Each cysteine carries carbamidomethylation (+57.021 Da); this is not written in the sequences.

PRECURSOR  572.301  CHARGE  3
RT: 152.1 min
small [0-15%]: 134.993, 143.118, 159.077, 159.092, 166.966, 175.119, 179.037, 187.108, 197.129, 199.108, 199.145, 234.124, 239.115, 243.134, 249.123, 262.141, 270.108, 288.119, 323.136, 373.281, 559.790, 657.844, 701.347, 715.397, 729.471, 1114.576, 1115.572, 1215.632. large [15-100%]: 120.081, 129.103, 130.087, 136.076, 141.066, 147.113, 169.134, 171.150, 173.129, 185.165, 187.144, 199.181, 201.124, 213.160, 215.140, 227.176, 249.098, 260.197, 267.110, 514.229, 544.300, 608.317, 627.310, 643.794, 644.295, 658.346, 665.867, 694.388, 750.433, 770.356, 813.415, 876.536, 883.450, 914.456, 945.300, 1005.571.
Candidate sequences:
* GTELVTSLTSVLHDDK	99%
Molecular formula: C73H123N19O28; Backbone bonds with an ion: 11 of 15; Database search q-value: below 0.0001; From protein: Cytochrome P450 2C55 (Cyp2c55, Q9D816); Location: 384-399; Observed mass: 1713.881 Da
Assigned peaks: 147.113 [y1], 129.103 [y1-H2O], 914.456 [y8], 130.087 [y1-NH3], 141.066 [b2-H2O], 608.317 [y11++], 813.415 [y7], 514.229 [y4], 627.310 [y5], 270.108 [b3-H2O], 288.119 [b3], 262.141 [y2], 657.844 [y12++], 159.077 [b2], 1115.572 [y10 isotope], 1215.632 [y11], 1114.576 [y10]

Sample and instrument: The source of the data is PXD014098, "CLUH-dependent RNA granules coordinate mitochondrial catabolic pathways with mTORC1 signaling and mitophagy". The analysed material came from Mus musculus. Sample details: material: primary hepatocytes; genotype: liver-specific Cluh knockout. Digestion enzyme: trypsin. Precursors were fragmented using HCD; instrument: Q Exactive.